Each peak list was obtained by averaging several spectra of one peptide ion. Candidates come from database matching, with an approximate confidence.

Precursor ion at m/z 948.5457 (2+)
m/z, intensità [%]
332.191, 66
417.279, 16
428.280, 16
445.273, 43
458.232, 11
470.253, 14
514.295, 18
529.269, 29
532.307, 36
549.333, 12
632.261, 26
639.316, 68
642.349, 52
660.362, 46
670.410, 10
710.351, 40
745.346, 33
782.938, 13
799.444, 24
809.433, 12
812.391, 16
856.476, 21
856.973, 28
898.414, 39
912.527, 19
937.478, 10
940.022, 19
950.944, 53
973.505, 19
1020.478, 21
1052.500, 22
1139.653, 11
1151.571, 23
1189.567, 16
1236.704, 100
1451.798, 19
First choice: AIFLSQPNLLELEAPIK
P(correct): 0.99
Elemental formula: C89H146N20O25 | Backbone bonds with an ion: 10 of 16
Assigned peaks: b3 (332.191) | a4 (417.279) | y4 (428.280) | b4 (445.273) | int(NLLE) (470.253) | b5-18 (514.295) | b5 (532.307) | b6-18 (642.349) | b6 (660.362) | y6 (670.410) | y14^2+ (782.938) | y7 (799.444) | y15^2+ (856.476) | y15^2+ M+1 (856.973) | y8 (912.527) | precursor-17^2+ (940.022) | y10 (1139.653) | y11 (1236.704) | y13 (1451.798)

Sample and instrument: In terms of species, the sample is from Zea mays. Note that fragmentation was by CID.